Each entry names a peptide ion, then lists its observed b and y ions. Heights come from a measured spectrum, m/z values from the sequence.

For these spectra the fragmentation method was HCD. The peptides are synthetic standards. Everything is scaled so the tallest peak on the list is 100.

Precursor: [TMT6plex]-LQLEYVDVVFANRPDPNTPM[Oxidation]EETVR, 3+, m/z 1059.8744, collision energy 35
175.119:16 y1
274.187:4 y2
343.254:23 b1
375.235:8 y3
471.313:25 b2
504.278:9 y4
584.397:11 b3
633.320:2 y5
701.319:1 y12++
713.440:23 b4
836.391:1 y14++
876.503:12 b5
888.996:6 b13++
975.571:8 b6
995.036:100 b15++
1090.598:31 b7
1100.584:3 b17++
1151.107:4 b18++
1189.552:23 y10
1288.735:9 b9
1401.631:3 y12
1435.803:3 b10

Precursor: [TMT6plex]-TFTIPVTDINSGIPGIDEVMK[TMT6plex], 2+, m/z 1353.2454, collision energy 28
331.218:4 b1
376.276:13 y1
478.286:7 b2
507.316:8 y2
579.334:23 b3
606.385:4 y3
692.418:100 b4
735.427:15 y4
850.454:7 y5
888.539:11 b6
989.587:6 b7
1007.540:4 y17++
1020.560:2 y7
1104.614:16 b8
1117.612:67 y8
1217.698:7 b9
1230.697:3 y9
1287.718:5 y10
1331.741:10 b10
1374.750:4 y11
1418.773:2 b11
1475.794:3 b12
1488.793:7 y12
1588.878:19 b13
1601.877:5 y13

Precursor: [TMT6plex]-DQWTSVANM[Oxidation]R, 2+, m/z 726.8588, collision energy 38
175.119:60 y1
322.154:3 y2
345.197:100 b1
436.197:1 y3
473.256:55 b2
507.234:2 y4
606.303:1 y5
659.335:66 b3
693.335:2 y6
760.383:22 b4
794.383:3 y7
847.415:33 b5
946.483:21 b6
980.462:2 y8
1017.520:21 b7
1108.520:2 y9
1131.563:10 b8